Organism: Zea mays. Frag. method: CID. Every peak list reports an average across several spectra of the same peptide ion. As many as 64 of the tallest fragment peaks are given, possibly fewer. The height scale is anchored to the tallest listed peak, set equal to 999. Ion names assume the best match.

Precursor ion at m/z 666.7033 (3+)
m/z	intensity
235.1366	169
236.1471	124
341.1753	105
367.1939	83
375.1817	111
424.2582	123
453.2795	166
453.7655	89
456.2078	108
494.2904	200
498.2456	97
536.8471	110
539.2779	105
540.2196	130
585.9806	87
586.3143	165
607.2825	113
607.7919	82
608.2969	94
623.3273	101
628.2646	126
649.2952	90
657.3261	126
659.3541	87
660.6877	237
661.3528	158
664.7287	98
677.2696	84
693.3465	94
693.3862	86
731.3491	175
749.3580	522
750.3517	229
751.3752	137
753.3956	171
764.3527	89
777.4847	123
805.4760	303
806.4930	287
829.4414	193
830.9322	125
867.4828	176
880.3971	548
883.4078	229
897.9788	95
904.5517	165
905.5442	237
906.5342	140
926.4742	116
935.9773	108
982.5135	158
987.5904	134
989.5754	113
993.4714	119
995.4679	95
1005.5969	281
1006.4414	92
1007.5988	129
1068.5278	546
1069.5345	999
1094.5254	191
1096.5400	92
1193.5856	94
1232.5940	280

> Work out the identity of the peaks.
456.2078 y(4), 749.3580 y(7), 375.1817 y(7)++, 880.3971 y(8), 993.4714 y(9), 1094.5254 y(10), 1193.5856 y(11), 585.9806 y(16)+++, 805.4760 b(7), 904.5517 b(8), 1005.5969 b(9), 829.4414 b(15)++, 897.9788 b(16)++, 926.4742 b(17)++, 731.3491 y(7)-H2O, 693.3465 y(13)-H2O++, 987.5904 b(9)-H2O, 494.2904 b(9)-H2O++, 777.4847 a(7), 660.6877 parent-H2O+++, 586.3143 y(16)+++ 13C, 750.3517 y(7) 13C, 806.4930 b(7) 13C

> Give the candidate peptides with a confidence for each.
LEVRPPIVTIMGHVDHGK
Confidence: confident, 99%